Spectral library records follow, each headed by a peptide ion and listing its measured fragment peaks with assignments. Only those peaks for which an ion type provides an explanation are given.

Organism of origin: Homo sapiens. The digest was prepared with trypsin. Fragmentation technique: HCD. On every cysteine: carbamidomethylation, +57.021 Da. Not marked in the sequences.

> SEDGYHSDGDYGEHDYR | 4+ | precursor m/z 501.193
102.06	25	immonium E
110.07	79	immonium H
136.08	80	immonium Y
175.12	21	y1
187.07	4	int(GE)
189.09	88	a2
199.07	10	b2-H2O
203.07	3	int(SD)
217.08	37	b2
225.10	4	int(HS)
253.09	4	int(HD)
295.64	40	y4++
338.18	100	y2
351.15	4	y5-H2O++
360.16	3	y5++
388.67	16	y6++
439.15	3	int(GEHD)
445.18	10	int(GYHS)
453.21	20	y3
461.20	3	y7-H2O++
470.20	56	y7++
473.18	13	int(DGYH)
484.19	31	y12+++
556.22	10	y9++
557.55	16	y14+++
590.27	30	y4
595.90	22	y15+++
613.74	3	y10++
648.25	3	y11-H2O++
657.26	19	y11++
719.31	9	y5
725.78	16	y12++
776.33	31	y6
939.39	8	y7
Estimated confidence: 99%

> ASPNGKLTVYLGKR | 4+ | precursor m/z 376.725
131.08	48	a2
136.08	43	immonium Y
157.10	6	int(SP-CO)
159.08	34	b2
167.08	12	int(SP-H2O)
173.13	10	int(TV-CO)
175.12	31	y1
184.11	4	int(PN-CO)
185.09	3	int(SP)
186.13	13	int(GK)
201.13	9	int(TV)
212.10	12	int(PN)
215.14	3	int(LT)
237.17	9	y4++
249.16	8	int(YL-CO)
269.13	4	int(PNG)
277.16	3	int(YL)
299.21	3	int(GKL)
300.17	4	int(NGK)
303.22	6	y2
318.70	21	y5++
337.21	20	y12++++
337.46	13	y12++++ M+1
343.21	7	y3-NH3
360.24	90	y3
368.23	9	y6++
397.22	10	int(PNGK)
413.25	5	int(NGKL)
416.92	9	y11+++
418.76	9	y7++
449.27	52	y12+++
456.30	5	y4-NH3
473.32	77	y4
475.30	7	y8++
478.28	7	y13+++
510.31	6	int(PNGKL)
539.34	7	y9++
558.86	3	y10-H2O++
567.86	18	y10++
611.35	4	int(PNGKLT)
615.87	3	y11-H2O++
616.37	8	y11-NH3++
619.36	5	y5-NH3
624.88	31	y11++
636.39	100	y5
735.46	23	y6
836.51	32	y7
949.59	23	y8
Estimated confidence: 99%

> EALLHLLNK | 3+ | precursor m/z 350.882
101.11	1	immonium K
102.06	7	a1
110.07	47	immonium H
129.10	44	y1-H2O
130.09	19	y1-NH3
147.11	25	y1
157.13	20	int(AL-CO)
173.09	8	a2
183.08	18	b2-H2O
185.13	8	int(AL)
199.18	29	int(LL-CO)
201.09	2	b2
223.16	23	int(LH-CO)
227.18	11	int(LL)
228.13	3	int(LN)
243.15	3	y2-H2O
244.13	10	y2-NH3
251.15	64	int(LH)
261.16	30	y2
284.19	2	y7+++
296.16	1	b3-H2O
304.18	5	y5-NH3++
312.70	100	y5++
339.20	2	b6++
341.22	4	int(LLN)
357.21	3	y3-NH3
360.73	2	y6-NH3++
364.23	51	int(LLH)
369.24	56	y6++
374.24	27	y3
425.78	17	y7++
435.27	4	int(ALLH)
461.30	4	y8++
470.30	3	y4-NH3
477.32	11	int(LLHL)
478.28	8	int(HLLN)
487.32	45	y4
546.30	6	b5-H2O
607.36	3	y5-NH3
624.38	39	y5
659.39	2	b6-H2O
737.47	9	y6
Estimated confidence: 99%

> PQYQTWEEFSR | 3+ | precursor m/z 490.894
101.07	3	immonium Q
102.06	11	immonium E
112.09	3	immonium R-NH3
120.08	30	immonium F
136.08	9	immonium Y
158.09	6	y1-NH3
159.09	100	immonium W
175.12	18	y1
198.12	8	a2
205.11	3	y3++
207.11	2	int(FS-CO)
226.12	47	b2
231.10	2	int(EE-CO)
235.11	2	int(FS)
241.08	4	int(EE-H2O)
245.12	10	y2-NH3
259.09	4	int(EE)
260.14	4	int(TW-CO)
262.15	17	y2
288.14	5	int(TW)
292.13	9	int(QY)
316.13	2	int(WE)
361.19	3	a3
371.17	2	b3-H2O
389.18	23	b3
392.19	5	y3-NH3
409.22	38	y3
418.68	3	y6-NH3++
420.19	3	int(QYQ)
489.25	4	a4
500.22	3	b4-NH3
517.24	18	b4
520.25	10	y4-H2O
538.26	58	y4
590.29	3	a5
600.28	18	b5-H2O
618.29	13	b5
649.30	22	y5-H2O
667.31	79	y5
786.36	2	b6-H2O
853.39	12	y6
954.43	2	y7
Estimated confidence: 99%